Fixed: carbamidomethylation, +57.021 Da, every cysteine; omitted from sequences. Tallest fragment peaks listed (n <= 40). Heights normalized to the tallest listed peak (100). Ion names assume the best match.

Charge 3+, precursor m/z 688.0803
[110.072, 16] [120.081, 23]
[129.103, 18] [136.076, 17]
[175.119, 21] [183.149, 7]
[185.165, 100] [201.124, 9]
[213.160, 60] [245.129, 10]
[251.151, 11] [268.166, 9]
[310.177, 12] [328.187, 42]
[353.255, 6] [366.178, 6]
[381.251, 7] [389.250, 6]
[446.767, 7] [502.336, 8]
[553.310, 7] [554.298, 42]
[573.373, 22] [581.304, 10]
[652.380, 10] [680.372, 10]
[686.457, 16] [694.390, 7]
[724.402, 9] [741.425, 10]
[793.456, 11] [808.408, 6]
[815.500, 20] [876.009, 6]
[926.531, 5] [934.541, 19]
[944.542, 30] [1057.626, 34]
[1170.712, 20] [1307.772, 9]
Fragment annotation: 175.119 = y1, 389.250 = y3, 502.336 = y4, 573.373 = y5, 686.457 = y6, 815.500 = y7, 944.542 = y8, 1057.626 = y9, 1170.712 = y10, 1307.772 = y11, 876.009 = y15(2+), 213.160 = b2, 446.767 = b8(2+), 926.531 = y8-18, 381.251 = b4-18, 185.165 = a2, 251.151 = internal LH, 366.178 = internal DLH, 110.072 = H immonium
Best hit: VLVSKDLHLLEEIALTLR (99%)
Modified residues: none
Elemental formula: C94H164N24O27
Calculated mass: 2061.2198 Da
Cleavages seen: 12 of 17
Protein's organism: Homo sapiens
Precursor neutral mass: 2061.219 Da
Residues the ladder does not order: V1-L2, S4-L7, T16-L17

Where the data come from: In terms of species, the sample is from Homo sapiens. Sample conditions: material: primary fibroblasts; treatment: untreated control; extract: nuclear protein fraction; method: LC-MS/MS Q Exactive, data-dependent, label-free. Cleavage enzyme: trypsin. Precursor fragmentation: HCD.